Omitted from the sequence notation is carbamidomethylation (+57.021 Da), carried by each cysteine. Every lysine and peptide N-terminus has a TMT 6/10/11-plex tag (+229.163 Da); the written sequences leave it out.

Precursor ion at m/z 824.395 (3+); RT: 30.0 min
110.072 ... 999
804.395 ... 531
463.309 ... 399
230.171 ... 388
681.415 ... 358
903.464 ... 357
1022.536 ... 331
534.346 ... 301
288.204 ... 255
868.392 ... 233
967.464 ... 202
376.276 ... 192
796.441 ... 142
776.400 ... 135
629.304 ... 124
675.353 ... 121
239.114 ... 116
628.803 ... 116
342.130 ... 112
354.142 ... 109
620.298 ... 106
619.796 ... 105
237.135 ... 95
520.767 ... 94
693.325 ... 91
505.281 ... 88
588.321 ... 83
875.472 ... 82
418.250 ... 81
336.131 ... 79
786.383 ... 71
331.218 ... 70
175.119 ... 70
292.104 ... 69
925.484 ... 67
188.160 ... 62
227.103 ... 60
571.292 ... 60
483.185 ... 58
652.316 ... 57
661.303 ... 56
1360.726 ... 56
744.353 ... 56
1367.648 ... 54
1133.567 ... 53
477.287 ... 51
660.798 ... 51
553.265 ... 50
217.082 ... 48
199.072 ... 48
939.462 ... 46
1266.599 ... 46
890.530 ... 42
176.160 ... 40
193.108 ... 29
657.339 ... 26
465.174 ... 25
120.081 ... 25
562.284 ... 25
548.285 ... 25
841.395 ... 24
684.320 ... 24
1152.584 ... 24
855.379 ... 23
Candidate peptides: {"TSSM[Oxidation]SEVHTDEPEDFASK": "near certain, 99%"}
Modifications: oxidation on M4; Theoretical neutral mass: 2470.1575 Da; Cleavages seen: 16 of 17; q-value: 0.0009; Protein match: Sodium/calcium exchanger 3 (Slc8a3, S4R2P9); Taxon: Mus musculus; Observed mass: 2470.163 Da
Fragment annotation:
110.072 ... 999 "imm(H)"
804.395 ... 531 "b_6-CH4SO"
463.309 ... 399 "y_2"
230.171 ... 388 "whole tag"
681.415 ... 358 "y_4"
903.464 ... 357 "b_7-CH4SO"
1022.536 ... 331 "y_7"
534.346 ... 301 "y_3"
288.204 ... 255 "?"
868.392 ... 233 "b_6"
967.464 ... 202 "b_7"
376.276 ... 192 "y_1"
796.441 ... 142 "y_5"
776.400 ... 135 "?"
629.304 ... 124 "?"
675.353 ... 121 "b_5-CH4SO"
239.114 ... 116 "internal-HT"
628.803 ... 116 "?"
342.130 ... 112 "internal-DEP"
354.142 ... 109 "internal-HTD"
620.298 ... 106 "?"
619.796 ... 105 "?"
237.135 ... 95 "internal-VH"
520.767 ... 94 "?"
693.325 ... 91 "?"
505.281 ... 88 "b_3"
588.321 ... 83 "b_4-CH4SO"
875.472 ... 82 "?"
418.250 ... 81 "b_2"
336.131 ... 79 "internal-HTD-H2O"
786.383 ... 71 "?"
331.218 ... 70 "b_1"
175.119 ... 70 "?"
292.104 ... 69 "?"
925.484 ... 67 "y_6"
188.160 ... 62 "?"
227.103 ... 60 "internal-EP"
571.292 ... 60 "?"
483.185 ... 58 "internal-HTDE"
652.316 ... 57 "b_4"
661.303 ... 56 "b_10(2+) isotope"
1360.726 ... 56 "?"
744.353 ... 56 "y_11-NH3(2+)"
1367.648 ... 54 "y_10"
1133.567 ... 53 "y_8-H2O"
477.287 ... 51 "a_3"
660.798 ... 51 "b_10(2+)"
553.265 ... 50 "?"
217.082 ... 48 "internal-SE"
199.072 ... 48 "internal-SE-H2O"
939.462 ... 46 "a_7"
1266.599 ... 46 "y_9"
890.530 ... 42 "?"
176.160 ... 40 "?"
193.108 ... 29 "?"
657.339 ... 26 "?"
465.174 ... 25 "?"
120.081 ... 25 "imm(F)"
562.284 ... 25 "?"
548.285 ... 25 "?"
841.395 ... 24 "?"
684.320 ... 24 "?"
1152.584 ... 24 "?"
855.379 ... 23 "?"

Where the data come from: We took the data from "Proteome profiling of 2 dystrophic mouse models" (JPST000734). Source species: Mus musculus. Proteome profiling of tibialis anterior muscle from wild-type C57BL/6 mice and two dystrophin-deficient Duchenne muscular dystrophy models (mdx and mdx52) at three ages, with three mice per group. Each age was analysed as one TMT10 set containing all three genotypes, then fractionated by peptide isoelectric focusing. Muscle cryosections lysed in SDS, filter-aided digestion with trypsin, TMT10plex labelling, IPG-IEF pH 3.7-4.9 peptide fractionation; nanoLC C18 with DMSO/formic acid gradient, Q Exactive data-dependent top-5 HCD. Sample conditions: strain: C57BL/6 background; material: tibialis anterior muscle; health: mixed: healthy and Duchenne muscular dystrophy models; time: 80 weeks of age; multiplexed genotypes: wild type, mdx, mdx52 (3 mice each); fraction: IEF fraction 28. The proteins were cleaved with trypsin. Fragment spectra were generated by HCD and measured on Q Exactive.